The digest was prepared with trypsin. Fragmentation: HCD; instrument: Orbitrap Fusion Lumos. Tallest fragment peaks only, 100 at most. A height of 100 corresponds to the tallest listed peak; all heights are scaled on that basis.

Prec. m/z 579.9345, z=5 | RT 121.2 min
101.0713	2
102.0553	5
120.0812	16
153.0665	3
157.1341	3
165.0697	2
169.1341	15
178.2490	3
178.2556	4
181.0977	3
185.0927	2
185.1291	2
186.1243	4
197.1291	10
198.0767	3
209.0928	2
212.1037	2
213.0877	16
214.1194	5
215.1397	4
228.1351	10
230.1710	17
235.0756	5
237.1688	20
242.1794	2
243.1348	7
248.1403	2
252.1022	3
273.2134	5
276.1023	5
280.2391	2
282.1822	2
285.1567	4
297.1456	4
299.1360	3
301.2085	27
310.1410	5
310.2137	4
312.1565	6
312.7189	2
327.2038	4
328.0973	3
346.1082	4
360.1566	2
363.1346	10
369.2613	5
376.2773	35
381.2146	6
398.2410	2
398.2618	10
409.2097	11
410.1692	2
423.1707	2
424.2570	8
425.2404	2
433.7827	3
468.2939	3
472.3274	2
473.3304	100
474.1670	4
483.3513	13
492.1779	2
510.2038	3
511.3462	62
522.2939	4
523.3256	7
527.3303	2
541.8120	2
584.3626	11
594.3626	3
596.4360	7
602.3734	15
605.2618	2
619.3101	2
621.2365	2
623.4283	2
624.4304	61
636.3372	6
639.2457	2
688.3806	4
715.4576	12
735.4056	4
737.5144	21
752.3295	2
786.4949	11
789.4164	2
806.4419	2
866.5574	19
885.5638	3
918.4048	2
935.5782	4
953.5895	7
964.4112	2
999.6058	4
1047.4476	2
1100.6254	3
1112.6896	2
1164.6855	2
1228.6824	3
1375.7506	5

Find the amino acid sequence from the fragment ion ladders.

The precursor ion at m/z 579.9345 carries charge 5+, so its neutral mass is 2894.636 Da.

Start at 19.018 (water plus a proton) and follow the y series from the C-terminus:
y1 376.2773: +357.2595 = K(+229.16)
y2 473.3304: +97.0531 = P
y3 602.3734: +129.0430 = E
y4 715.4576: +113.0842 = L/I
y5 786.4949: +71.0373 = A
y6 885.5638: +99.0689 = V
y7 999.6058: +114.0420 = N
y8 1112.6896: +113.0838 = L/I
From the final y ion to the full peptide (MH+): 1782.95 = an unread stretch

b series read N-terminus first; origin at a proton (1.007):
b1 301.2085: +300.2012 = A with the terminal +229.16
b2 398.2618: +97.0533 = P
b3 511.3462: +113.0844 = L/I
b4 624.4304: +113.0842 = L/I
b5 737.5144: +113.0840 = L/I
b6 866.5574: +129.0430 = E
b7 953.5895: +87.0321 = S
b8 1100.6254: +147.0359 = M(+15.99)
b9 1228.6824: +128.0570 = Q
b10 1375.7506: +147.0682 = F

Given the precursor mass, the b ion at 1375.7506 and the y ion at 1112.6896 break bonds that are 408.21 apart: an unread stretch

Combined: [+229.1629]-APLLLESM[+15.9949]QF{408.21}LNVALEPK[+229.1629]. These steps give only the mass of each gap. I and L are not distinguished.

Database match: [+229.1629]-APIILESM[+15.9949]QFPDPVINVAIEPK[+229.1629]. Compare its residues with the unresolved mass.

408.21 = PDPV (calculated 408.201)
Calculated mass 2894.623 Da; observed 2894.636 Da.

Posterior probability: 0.99
Peak assignments: 376.2773 (y1), 473.3304 (y2), 237.1688 (y2^2), 602.3734 (y3), 715.4576 (y4), 786.4949 (y5), 885.5638 (y6), 999.6058 (y7), 1112.6896 (y8), 301.2085 (b1), 398.2618 (b2), 511.3462 (b3), 624.4304 (b4), 737.5144 (b5), 866.5574 (b6), 953.5895 (b7), 1100.6254 (b8), 1228.6824 (b9), 1375.7506 (b10), 584.3626 (y3-H2O), 935.5782 (b7-H2O), 1164.6855 (b9-CH4SO), 273.2134 (a1), 483.3513 (a3), 596.4360 (a4), 157.1341 (internal-AI-CO), 169.1341 (internal-PV-CO), 185.0927 (internal-PD-CO), 185.1291 (internal-AI), 186.1243 (internal-NV-CO), 197.1291 (internal-PV), 213.0877 (internal-PD), 214.1194 (internal-NV), 215.1397 (internal-LE-CO), 228.1351 (internal-IN), 235.0756 (internal-SM[+15.9949]), 243.1348 (internal-LE), 276.1023 (internal-M[+15.9949]Q), 285.1567 (internal-NVA), 310.1410 (internal-PDP), 310.2137 (internal-PVI), 312.1565 (internal-DPV), 327.2038 (internal-VIN), 360.1566 (internal-FPD), 363.1346 (internal-SM[+15.9949]Q), 398.2410 (internal-INVA), 409.2097 (internal-PDPV), 423.1707 (internal-M[+15.9949]QF), 424.2570 (internal-PVIN), 425.2404 (internal-DPVI), 492.1779 (internal-ESM[+15.9949]Q), 510.2038 (internal-SM[+15.9949]QF), 522.2939 (internal-PDPVI), 523.3256 (internal-PVINV), 594.3626 (internal-PVINVA), 636.3372 (internal-PDPVIN), 101.0713 (imm. Q), 102.0553 (imm. E), 120.0812 (imm. F), 230.1710 (whole tag)